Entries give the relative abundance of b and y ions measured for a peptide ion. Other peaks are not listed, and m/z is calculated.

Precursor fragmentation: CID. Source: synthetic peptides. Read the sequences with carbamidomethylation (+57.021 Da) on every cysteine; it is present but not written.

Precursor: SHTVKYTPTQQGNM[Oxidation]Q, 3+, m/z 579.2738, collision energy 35
225.098 3 b2+
277.158 1 b5++
294.112 6 y2+
358.690 1 b6++
408.155 2 y3+
409.214 13 b7++
425.214 2 b4+
457.740 1 b8++
465.176 6 y4+
508.264 13 b9++
553.309 48 b5+
572.293 3 b10++
593.235 5 y5+
636.323 28 b11++
656.304 3 y11++
664.833 4 b12++
705.838 1 y12++
716.373 2 b6+
721.293 4 y6+
721.855 36 b13++
756.362 4 y13++
795.372 100 b14++
817.420 3 b7+
919.394 3 y8+

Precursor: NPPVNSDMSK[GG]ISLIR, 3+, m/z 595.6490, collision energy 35
175.119 3 y1+
201.147 1 y3++
212.103 6 b2+
244.663 1 y4++
288.203 10 y2+
301.205 1 y5++
309.156 1 b3+
401.287 18 y3+
408.224 5 b4+
422.274 8 y6++
465.790 10 y7++
488.319 63 y4+
522.267 4 b5+
531.310 29 y8++
601.403 30 y5+
609.299 3 b6+
632.340 10 y10++
649.314 4 b11++
689.361 10 y11++
692.830 3 b12++
724.326 10 b7+
738.896 9 y12++
787.422 100 y13++
805.914 5 b14++
835.948 8 y14++
843.541 3 y6+
855.367 5 b8+
930.573 3 y7+
942.399 4 b9+
1184.536 1 b10+

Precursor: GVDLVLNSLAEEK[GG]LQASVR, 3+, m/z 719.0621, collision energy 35
272.124 9 b3+
274.187 1 y2+
361.219 6 y3+
385.208 14 b4+
432.257 9 y4+
458.272 4 y7++
484.277 24 b5+
522.793 4 y8++
560.315 12 y5+
587.315 14 y9++
597.361 17 b6+
622.833 21 y10++
673.399 12 y6+
679.375 9 y11++
711.404 5 b7+
741.894 5 b13++
779.913 37 y13++
798.436 9 b8+
836.455 100 y14++
862.465 6 b15++
885.989 44 y15++
897.983 5 b16++
911.520 5 b9+
915.537 3 y7+
941.499 3 b17++
942.531 23 y16++
982.557 6 b10+
991.034 7 b18++
1000.045 67 y17++
1111.599 2 b11+
1240.642 2 b12+

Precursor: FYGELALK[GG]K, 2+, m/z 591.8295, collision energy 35
311.139 26 b2+
368.160 8 b3+
389.251 31 y2+
436.764 4 y7++
497.203 20 b4+
502.335 41 y3+
518.295 11 y8++
573.372 65 y4+
610.287 10 b5+
681.324 18 b6+
686.456 53 y5+
794.408 20 b7+
815.499 9 y6+
872.520 100 y7+
1035.583 3 y8+
1036.546 1 b8+

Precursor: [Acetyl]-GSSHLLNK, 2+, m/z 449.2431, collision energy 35
147.113 19 y1+
187.071 6 b2+
244.166 20 y4++
261.156 55 y2+
274.103 4 b3+
312.695 37 y5++
319.169 2 b6++
356.211 51 y6++
374.240 68 y3+
376.190 4 b7++
399.727 88 y7++
411.162 68 b4+
487.324 65 y4+
524.246 96 b5+
624.383 49 y5+
637.330 100 b6+
711.415 18 y6+
751.373 59 b7+
798.447 4 y7+

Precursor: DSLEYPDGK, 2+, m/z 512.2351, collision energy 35
203.066 10 b2+
204.134 4 y2+
316.150 15 b3+
319.161 3 y3+
411.206 39 y7++
416.214 45 y4+
445.193 50 b4+
454.722 3 y8++
579.277 100 y5+
608.256 25 b5+
705.309 2 b6+
708.320 87 y6+
820.336 5 b7+
821.404 33 y7+
877.357 2 b8+